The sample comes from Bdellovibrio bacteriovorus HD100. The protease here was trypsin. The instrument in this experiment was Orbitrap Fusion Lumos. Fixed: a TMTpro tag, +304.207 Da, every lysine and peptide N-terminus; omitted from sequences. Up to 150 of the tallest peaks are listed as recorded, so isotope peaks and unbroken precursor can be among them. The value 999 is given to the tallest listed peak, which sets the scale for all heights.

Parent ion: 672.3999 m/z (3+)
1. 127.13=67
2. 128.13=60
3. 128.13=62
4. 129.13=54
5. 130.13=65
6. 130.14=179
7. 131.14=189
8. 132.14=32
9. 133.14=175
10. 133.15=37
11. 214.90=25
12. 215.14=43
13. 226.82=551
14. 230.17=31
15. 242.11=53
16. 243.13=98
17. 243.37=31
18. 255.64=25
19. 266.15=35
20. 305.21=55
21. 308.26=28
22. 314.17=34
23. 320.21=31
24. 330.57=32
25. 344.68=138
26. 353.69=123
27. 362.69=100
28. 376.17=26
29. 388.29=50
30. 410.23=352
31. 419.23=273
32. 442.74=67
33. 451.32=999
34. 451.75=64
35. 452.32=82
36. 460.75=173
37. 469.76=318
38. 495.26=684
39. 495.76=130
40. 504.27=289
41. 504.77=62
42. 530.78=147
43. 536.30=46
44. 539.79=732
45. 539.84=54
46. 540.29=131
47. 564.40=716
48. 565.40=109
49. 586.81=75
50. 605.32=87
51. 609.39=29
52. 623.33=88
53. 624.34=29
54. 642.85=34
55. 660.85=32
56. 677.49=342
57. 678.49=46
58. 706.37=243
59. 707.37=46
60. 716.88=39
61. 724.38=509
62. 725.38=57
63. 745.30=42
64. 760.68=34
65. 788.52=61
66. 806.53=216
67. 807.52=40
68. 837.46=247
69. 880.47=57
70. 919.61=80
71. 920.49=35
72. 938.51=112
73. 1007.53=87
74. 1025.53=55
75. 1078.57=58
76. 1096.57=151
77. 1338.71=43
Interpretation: GSSSTLTSALELLK
Certainty: confident
Mods: only the fixed ones; Molecular formula: C76[13C]14H157N17[15N]4O29; Intensity explained: 53%; Bond coverage: 11 of 13
Assignments: tag reporter (127.13), tag reporter (128.13), tag reporter (128.13), tag reporter (129.13), tag reporter (130.13), tag reporter (130.14), tag reporter (131.14), tag reporter (132.14), tag reporter (133.14), tag reporter (133.15), internal TL (215.14), internal LE (243.13), whole tag (305.21), internal ALE (314.17), y_1+ (451.32), y_1+ isotope (452.32), b_3+ (536.30), y_2+ (564.40), y_2+ isotope (565.40), b_4-H2O+ (605.32), b_4+ (623.33), b_4+ isotope (624.34), y_3+ (677.49), y_3+ isotope (678.49), b_5-H2O+ (706.37), b_5-H2O+ isotope (707.37), b_5+ (724.38), b_5+ isotope (725.38), y_4-H2O+ (788.52), y_4+ (806.53), b_6+ (837.46), y_5+ (919.61), b_7-H2O+ (920.49), b_7+ (938.51), b_8-H2O+ (1007.53), b_8+ (1025.53), b_9-H2O+ (1078.57), b_9+ (1096.57), b_11+ (1338.71)